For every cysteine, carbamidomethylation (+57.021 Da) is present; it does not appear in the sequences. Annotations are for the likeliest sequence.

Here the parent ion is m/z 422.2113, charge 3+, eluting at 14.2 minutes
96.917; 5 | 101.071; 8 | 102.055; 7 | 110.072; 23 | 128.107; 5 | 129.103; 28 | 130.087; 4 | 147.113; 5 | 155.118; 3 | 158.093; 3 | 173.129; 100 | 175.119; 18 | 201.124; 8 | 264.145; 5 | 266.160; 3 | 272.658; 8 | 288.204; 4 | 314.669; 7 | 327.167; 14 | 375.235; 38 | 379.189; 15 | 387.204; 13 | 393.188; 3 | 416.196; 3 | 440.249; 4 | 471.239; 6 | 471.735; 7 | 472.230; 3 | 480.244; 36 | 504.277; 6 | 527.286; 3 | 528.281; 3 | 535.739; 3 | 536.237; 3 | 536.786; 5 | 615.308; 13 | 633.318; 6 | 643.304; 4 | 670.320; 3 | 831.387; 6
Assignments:
- 101.071: imm Q
- 102.055: imm E
- 158.093: y1-NH3
- 175.119: y1
- 288.204: y2
- 375.235: y3
- 504.277: y4
- 615.308: y5-H2O
- 633.318: y5
Top candidate: NIFQEEESIR
Confidence: 0.90
Other possibilities: nothing close
Calculated monoisotopic mass: 1263.6095 Da
Error: +2.0 ppm
Intensity explained: 23%
Measured neutral mass: 1263.612 Da

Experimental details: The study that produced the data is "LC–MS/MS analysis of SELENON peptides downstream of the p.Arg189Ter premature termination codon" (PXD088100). Origin (species): Homo sapiens. Sample details: strain: HEK293; material: cultured cells; genotype: expressing wild-type SELENON (FLAG-tagged); treatment: sodium selenite; dose: 1 µM; extract: FLAG immunoprecipitation, gel-separated. Proteins were cut into peptides with trypsin. Fragment spectra were generated by HCD and measured on Q Exactive.